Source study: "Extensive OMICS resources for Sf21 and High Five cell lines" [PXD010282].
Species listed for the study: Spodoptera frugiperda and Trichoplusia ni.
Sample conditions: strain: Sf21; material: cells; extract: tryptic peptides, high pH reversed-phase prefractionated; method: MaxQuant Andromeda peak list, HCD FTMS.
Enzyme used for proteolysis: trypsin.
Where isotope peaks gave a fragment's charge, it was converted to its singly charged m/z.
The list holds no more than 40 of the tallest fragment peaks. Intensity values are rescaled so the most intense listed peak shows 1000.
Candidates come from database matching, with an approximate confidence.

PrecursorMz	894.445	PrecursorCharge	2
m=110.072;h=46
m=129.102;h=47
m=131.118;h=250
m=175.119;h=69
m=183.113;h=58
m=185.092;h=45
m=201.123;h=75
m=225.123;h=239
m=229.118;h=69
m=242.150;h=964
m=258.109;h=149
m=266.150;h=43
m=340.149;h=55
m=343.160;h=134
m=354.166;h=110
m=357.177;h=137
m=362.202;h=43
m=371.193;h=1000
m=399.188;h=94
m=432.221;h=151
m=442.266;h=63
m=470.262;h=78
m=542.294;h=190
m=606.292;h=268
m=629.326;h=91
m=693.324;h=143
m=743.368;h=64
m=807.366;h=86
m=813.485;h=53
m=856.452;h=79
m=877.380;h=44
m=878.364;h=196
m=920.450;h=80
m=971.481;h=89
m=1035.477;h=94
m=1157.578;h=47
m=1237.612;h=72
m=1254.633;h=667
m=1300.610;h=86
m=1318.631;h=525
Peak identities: 362.202 = y3; 606.292 = y5; 693.324 = y6; 807.366 = y7; 920.450 = y8; 1035.477 = y9; 1318.631 = y12; 242.150 = b2; 371.193 = b3; 470.262 = b4; 129.102 = y1-18; 542.294 = y5-64; 629.326 = y6-64; 743.368 = y7-64; 856.452 = y8-64; 971.481 = y9-64; 1157.578 = y11-64; 1254.633 = y12-64; 1300.610 = y12-18; 225.123 = b2-17; 354.166 = b3-17; 442.266 = a4; 185.092 = int PS; 201.123 = int EV-28; 229.118 = int EV; 258.109 = int QE; 343.160 = int DLN; 357.177 = int QEV; 399.188 = int PSVD
First choice: LQEVPSVDLNSPM(+15.99)QSK
Assignment confidence: 0.99
Modifications: oxidation on M13 | Monoisotopic mass: 1786.8771 Da | Bond coverage: 9 of 15